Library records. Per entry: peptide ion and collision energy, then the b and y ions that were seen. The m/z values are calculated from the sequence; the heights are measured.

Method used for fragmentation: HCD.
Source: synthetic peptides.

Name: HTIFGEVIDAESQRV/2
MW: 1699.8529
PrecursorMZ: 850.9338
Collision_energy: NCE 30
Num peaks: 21
239.114 100 b2
352.198 25 b3
402.246 4 y3
489.278 13 y4
499.266 13 b4
556.288 3 b5
618.321 4 y5
685.330 11 b6
689.358 38 y6
784.399 14 b7
792.394 14 b14++
804.385 20 y7
897.483 5 b8
917.469 25 y8
1012.510 7 b9
1016.537 20 y9
1145.580 11 y10
1202.601 39 y11
1349.670 51 y12
1462.754 49 y13
1563.801 22 y14

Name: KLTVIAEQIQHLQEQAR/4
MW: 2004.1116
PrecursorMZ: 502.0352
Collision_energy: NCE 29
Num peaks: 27
175.119 20 y1
242.186 7 b2
246.156 7 y2
313.715 6 b6++
343.234 7 b3
374.215 11 y3
374.872 5 y9+++
378.237 8 b7++
441.233 48 y7++
442.302 100 b4
460.572 5 y11+++
484.251 6 y12+++
503.257 22 y4
505.262 40 y8++
555.386 78 b5
561.804 94 y9++
625.834 68 y10++
631.316 31 y5
690.355 75 y11++
725.873 82 y12++
744.400 28 y6
755.466 22 b7
782.416 9 y13++
881.459 28 y7
882.474 16 y15++
883.525 16 b8
1009.517 14 y8

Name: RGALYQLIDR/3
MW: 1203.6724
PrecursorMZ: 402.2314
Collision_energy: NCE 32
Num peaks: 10
175.119 50 y1
202.119 2 y3++
285.167 17 b3
290.146 17 y2
398.251 100 b4
403.230 44 y3
516.314 56 y4
561.314 37 b5
644.373 13 y5
689.373 20 b6

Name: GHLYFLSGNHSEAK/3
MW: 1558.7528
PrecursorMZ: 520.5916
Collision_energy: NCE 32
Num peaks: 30
147.113 12 y1
195.088 100 b2
218.150 25 y2
286.145 7 y5++
308.172 38 b3
343.167 2 y6++
347.193 2 y3
371.678 5 y7++
415.194 11 y8++
434.225 12 y4
438.224 2 b8++
471.235 14 b4
471.736 11 y9++
545.270 15 y10++
563.775 3 b10++
571.283 10 y5
607.291 2 b11++
618.303 30 b5
626.801 14 y11++
671.812 4 b12++
685.326 5 y6
707.331 4 b13++
731.388 8 b6
742.348 18 y7
818.420 2 b7
829.380 50 y8
875.441 1 b8
942.464 21 y9
989.484 2 b9
1089.532 13 y10

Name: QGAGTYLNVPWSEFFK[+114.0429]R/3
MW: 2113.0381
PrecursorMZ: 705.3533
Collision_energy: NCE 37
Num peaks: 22
175.119 22 y1
186.087 6 b2
314.146 2 b4
356.200 2 y4++
415.194 4 b5
417.257 10 y2
557.277 2 y7++
564.325 21 y3
578.257 14 b6
605.804 17 y8++
655.338 2 y9++
691.341 8 b7
711.394 38 y4
805.384 12 b8
840.436 23 y5
904.452 3 b9
927.468 85 y6
929.468 9 y14++
1113.548 37 y7
1210.600 100 y8
1309.669 3 y9
1423.712 3 y10

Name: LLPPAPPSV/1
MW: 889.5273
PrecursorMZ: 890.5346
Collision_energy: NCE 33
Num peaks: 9
205.118 1 y2
227.175 2 b2
302.171 9 y3
399.224 90 y4
470.261 2 y5
492.318 2 b5
567.314 5 y6
589.371 1 b6
664.366 100 y7

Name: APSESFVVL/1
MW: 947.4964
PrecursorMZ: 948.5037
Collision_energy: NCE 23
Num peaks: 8
385.172 7 b4
472.204 8 b5
477.307 1 y4
619.272 28 b6
693.382 1 y6
718.341 99 b7
817.409 100 b8
877.467 2 y8